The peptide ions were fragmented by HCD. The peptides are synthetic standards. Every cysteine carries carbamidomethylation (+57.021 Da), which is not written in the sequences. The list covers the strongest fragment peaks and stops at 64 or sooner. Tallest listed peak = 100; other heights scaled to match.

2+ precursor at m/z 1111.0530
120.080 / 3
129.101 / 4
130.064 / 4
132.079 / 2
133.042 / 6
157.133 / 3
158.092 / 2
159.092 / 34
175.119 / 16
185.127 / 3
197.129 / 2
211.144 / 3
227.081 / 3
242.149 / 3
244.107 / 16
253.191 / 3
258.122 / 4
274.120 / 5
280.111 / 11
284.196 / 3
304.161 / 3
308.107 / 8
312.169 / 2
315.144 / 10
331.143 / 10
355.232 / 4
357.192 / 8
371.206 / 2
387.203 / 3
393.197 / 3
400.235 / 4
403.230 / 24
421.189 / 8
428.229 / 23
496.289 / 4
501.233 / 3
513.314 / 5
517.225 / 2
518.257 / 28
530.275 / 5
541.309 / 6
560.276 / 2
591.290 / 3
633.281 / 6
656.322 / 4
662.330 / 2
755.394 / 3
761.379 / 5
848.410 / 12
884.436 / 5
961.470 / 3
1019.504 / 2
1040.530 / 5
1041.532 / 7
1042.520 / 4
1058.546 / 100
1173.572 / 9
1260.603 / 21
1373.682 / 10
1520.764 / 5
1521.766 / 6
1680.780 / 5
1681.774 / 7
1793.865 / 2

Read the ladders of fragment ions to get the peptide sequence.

The precursor m/z of 1111.0530 at charge 2+ translates to a neutral mass of 2220.091 Da.

Reading the y ions from the C-terminus, with water plus a proton (19.018) as the start:
y1 175.119: +156.101 = R
y2 304.161: +129.042 = E
y3 403.230: +99.069 = V
y4 518.257: +115.027 = D
y5 633.281: +115.024 = D
y6 761.379: +128.098 = K
y(n) 1058.546: +297.167 = a stretch of undetermined residues
y(n) 1173.572: +115.026 = D
y(n) 1520.764: +347.192 = a stretch of undetermined residues
y(n) 1680.780: +160.016 = C(+57.02)
y(n) 1793.865: +113.085 = L/I
From the last y ion to the intact peptide (MH+): 427.23 = a stretch of undetermined residues

The b-ion series, read from the N-terminus, with a start of 1.007 (one proton):
b2 185.127: +184.120 = a gap that could be A + L/I
b3 371.206: +186.079 = W
b4 428.229: +57.023 = G
b5 541.309: +113.080 = L/I
b7 848.410: +307.101 = a gap that could be C(+57.02) + F
b(n) 1260.603: +412.193 = a stretch of undetermined residues
b(n) 1373.682: +113.079 = L/I

Given the precursor mass, the b ion at 848.410 and the y ion at 1520.764 break bonds that are 147.07 apart: F
Given the precursor mass, the b ion at 848.410 and the y ion at 1173.572 break bonds that are 200.12 apart: a gap that could be L/I + S, or T + V
Given the precursor mass, the b ion at 1260.603 and the y ion at 1058.546 break bonds that are 97.04 apart: P
Given the precursor mass, the b ion at 1373.682 and the y ion at 761.379 break bonds that are 87.05 apart: S

Result: [184.120]WGLCF[200.12]DPLSKDDVER, incomplete where a mass is shown. Each L may be isoleucine.

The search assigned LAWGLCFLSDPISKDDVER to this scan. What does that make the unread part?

- LA: calculated 184.121, observed 184.120
- LS: calculated 200.116, observed 200.12
Peptide mass: 2220.089 Da (calculated).

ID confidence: firm
Assignments: 120.08 [imm F]; 133.04 [imm C(cam)]; 157.13 [a2]; 158.09 [y1-NH3]; 159.09 [imm W]; 175.12 [y1]; 185.13 [b2]; 211.14 [internal PI]; 244.11 [internal WG]; 258.12 [internal AW]; 274.12 [internal LC]; 280.11 [internal CF-CO]; 304.16 [y2]; 308.11 [internal CF]; 315.14 [internal AWG]; 331.14 [internal GLC]; 357.19 [internal WGL]; 371.21 [b3]; 400.24 [a4]; 403.23 [y3]; 421.19 [internal LCF]; 428.23 [b4]; 501.23 [y4-NH3]; 513.31 [a5]; 517.23 [internal WGLC]; 518.26 [y4]; 541.31 [b5]; 633.28 [y5]; 656.32 [internal PISKDD]; 761.38 [y6]; 848.41 [b7]; 1040.53 [y9-H2O]; 1041.53 [y9-NH3]; 1058.55 [y9]; 1173.57 [y10]; 1260.60 [b11]; 1373.68 [b12]; 1520.76 [y13]; 1521.77 [y13 isotope]; 1680.78 [y14]; 1681.77 [y14 isotope]; 1793.87 [y15]